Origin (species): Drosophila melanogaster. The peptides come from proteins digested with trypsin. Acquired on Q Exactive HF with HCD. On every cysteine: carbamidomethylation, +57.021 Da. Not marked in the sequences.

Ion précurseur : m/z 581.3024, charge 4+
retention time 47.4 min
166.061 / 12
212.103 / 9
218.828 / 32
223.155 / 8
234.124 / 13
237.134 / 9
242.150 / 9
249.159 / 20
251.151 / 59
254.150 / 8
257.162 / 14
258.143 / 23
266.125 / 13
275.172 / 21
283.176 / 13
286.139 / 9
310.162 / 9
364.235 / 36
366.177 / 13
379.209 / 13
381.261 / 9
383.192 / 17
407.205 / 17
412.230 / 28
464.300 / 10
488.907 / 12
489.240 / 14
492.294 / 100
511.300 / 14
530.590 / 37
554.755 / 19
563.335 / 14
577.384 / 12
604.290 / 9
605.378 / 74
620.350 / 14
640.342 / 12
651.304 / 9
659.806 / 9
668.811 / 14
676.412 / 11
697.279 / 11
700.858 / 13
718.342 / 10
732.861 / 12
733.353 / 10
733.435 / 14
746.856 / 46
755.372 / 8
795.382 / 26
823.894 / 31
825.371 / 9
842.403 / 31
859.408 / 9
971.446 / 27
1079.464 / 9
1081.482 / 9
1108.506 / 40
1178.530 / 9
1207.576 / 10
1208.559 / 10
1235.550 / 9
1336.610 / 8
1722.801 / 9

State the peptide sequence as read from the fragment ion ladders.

A neutral mass of 2321.180 Da follows from the precursor at m/z 581.3024 with charge 4+.

y ions read from the C-terminal end; the starting point is water plus a proton (19.018):
y2 275.172: +256.154 = possibly K + Q (order not shown)
y3 412.230: +137.058 = H
y4 511.300: +99.070 = V
y5 640.342: +129.042 = E
y6 755.372: +115.030 = D
y7 842.403: +87.031 = S
y8 971.446: +129.043 = E
y9 1108.506: +137.060 = H
y10 1207.576: +99.070 = V
y11 1336.610: +129.034 = E
Beyond the last y ion, up to the whole peptide (MH+): 985.58 = an unresolved gap

b series, N-terminal residue first, counted from a proton (1.007):
b2 251.151: +250.144 = possibly H + L/I (order not shown)
b3 364.235: +113.084 = L/I
b4 492.294: +128.059 = Q
b5 605.378: +113.084 = L/I
b6 676.412: +71.034 = A
b7 733.435: +57.023 = G

The complement of y 1336.610 lies 253.15 from b 733.435: possibly P + R (order not shown)

What the steps support is <250.144>LQLAG<253.15>EVHESDEVH<256.154>; they leave the rest open. Any L could be I.

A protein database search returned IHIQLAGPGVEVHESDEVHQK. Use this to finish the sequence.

IH weighs 250.143, for the gap of 250.144.
PGV weighs 253.143, for the gap of 253.15.
QK weighs 256.154, for the gap of 256.154.
The peptide's calculated mass is 2321.176 Da.

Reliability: 0.99
Fragment annotation: 212.10 (internal GPG), 223.16 (a2), 237.13 (internal VH), 242.15 (internal IQ), 251.15 (b2), 254.15 (internal PGV), 257.16 (y2-H2O), 258.14 (y2-NH3), 266.13 (internal HQ), 275.17 (y2), 286.14 (internal GVE), 364.24 (b3), 366.18 (internal EVH), 379.21 (internal HIQ), 383.19 (internal PGVE), 412.23 (y3), 464.30 (a4), 492.29 (b4), 511.30 (y4), 530.59 (y14(3+)), 554.76 (y9(2+)), 577.38 (a5), 604.29 (y10(2+)), 605.38 (b5), 640.34 (y5), 659.81 (y11-H2O(2+)), 668.81 (y11(2+)), 676.41 (b6), 718.34 (y12(2+)), 733.44 (b7), 746.86 (y13(2+)), 755.37 (y6), 795.38 (y14(2+)), 823.89 (y15(2+)), 825.37 (y7-NH3), 842.40 (y7), 859.41 (y16(2+)), 971.45 (y8), 1108.51 (y9), 1207.58 (y10), 1336.61 (y11)